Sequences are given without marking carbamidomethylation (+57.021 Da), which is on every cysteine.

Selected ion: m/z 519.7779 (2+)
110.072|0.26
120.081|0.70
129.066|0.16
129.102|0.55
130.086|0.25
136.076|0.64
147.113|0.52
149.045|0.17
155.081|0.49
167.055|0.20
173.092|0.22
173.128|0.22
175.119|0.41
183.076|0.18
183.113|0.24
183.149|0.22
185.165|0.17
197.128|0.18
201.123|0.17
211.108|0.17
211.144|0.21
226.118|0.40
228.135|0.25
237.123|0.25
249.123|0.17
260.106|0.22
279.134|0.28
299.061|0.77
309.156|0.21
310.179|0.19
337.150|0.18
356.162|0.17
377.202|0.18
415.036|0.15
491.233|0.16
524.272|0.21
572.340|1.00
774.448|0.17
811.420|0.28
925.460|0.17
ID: LNSSIFTEK, secure, 99%
Calculated mass: 1037.5393 Da
Mass error: +1.8 ppm
Bond coverage: 5 of 8
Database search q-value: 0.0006
Stretches of unproven order: S3-I5, T7-E8
Explained peaks: 120.081 = imm F | 129.102 = y1-18 | 130.086 = y1-17 | 147.113 = y1 | 211.108 = b2-17 | 228.135 = b2 | 310.179 = y5-18^2 | 377.202 = y3 | 524.272 = y4 | 811.420 = y7 | 925.460 = y8

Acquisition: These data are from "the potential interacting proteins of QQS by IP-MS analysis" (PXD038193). Species: Arabidopsis thaliana. Sample conditions: material: anthers; time: flower stage 12-15; genotype: QQS overexpression (35S:QQS-Flag); extract: anti-FLAG immunoprecipitation. Enzyme: trypsin. The instrument was LTQ, and the fragmentation method was HCD.